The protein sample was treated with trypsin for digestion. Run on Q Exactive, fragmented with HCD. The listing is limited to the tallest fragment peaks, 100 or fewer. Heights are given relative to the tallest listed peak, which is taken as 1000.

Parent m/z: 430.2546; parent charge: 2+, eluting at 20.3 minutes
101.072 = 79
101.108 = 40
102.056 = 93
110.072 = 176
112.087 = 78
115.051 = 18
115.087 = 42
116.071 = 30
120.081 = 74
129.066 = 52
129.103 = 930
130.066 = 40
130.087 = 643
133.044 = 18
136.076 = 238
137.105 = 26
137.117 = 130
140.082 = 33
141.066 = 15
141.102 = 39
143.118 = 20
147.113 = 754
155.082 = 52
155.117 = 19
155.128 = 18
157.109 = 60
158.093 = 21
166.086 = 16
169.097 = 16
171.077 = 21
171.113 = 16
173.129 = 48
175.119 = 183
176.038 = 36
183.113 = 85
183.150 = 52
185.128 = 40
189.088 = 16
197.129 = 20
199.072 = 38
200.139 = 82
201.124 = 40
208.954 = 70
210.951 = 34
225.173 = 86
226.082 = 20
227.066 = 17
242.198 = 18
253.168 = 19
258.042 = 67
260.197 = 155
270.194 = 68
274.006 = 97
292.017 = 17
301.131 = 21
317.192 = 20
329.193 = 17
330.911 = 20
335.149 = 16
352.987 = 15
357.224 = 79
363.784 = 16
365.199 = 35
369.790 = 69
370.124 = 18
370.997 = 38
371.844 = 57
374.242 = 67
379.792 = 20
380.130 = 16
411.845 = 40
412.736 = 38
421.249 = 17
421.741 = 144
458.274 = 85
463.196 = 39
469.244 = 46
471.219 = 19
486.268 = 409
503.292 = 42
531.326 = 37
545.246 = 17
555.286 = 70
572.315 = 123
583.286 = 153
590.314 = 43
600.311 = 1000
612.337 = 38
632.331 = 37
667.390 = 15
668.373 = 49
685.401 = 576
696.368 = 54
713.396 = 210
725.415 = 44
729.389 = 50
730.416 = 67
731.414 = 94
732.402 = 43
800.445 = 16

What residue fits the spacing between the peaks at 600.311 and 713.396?
That is a gap of 113.085, so it matches leucine or isoleucine (L/I) (residue mass 113.084).

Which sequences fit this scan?
RTVENIK
Assignment confidence: 90%
Competing matches: none close

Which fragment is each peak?
immonium K 101.108, immonium E 102.056, immonium R-NH3 112.087, y1-H2O 129.103, y1-NH3 130.087, y1 147.113, internal TV-CO 173.129, internal TV-H2O 183.113, internal TV 201.124, y2 260.197, b3 357.224, y3 374.242, parent-H2O²⁺ 421.249, parent-NH3²⁺ 421.741, a4 458.274, b4-NH3 469.244, b4 486.268, a5 572.315, b5-NH3 583.286, b5 600.311, a6 685.401, b6-NH3 696.368, b6 713.396

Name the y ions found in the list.
y1, y2 and y3.

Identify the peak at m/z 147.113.
m/z 147.113 is y1: the last residue (K), charge 1+.

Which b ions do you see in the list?
b3, b4, b5 and b6.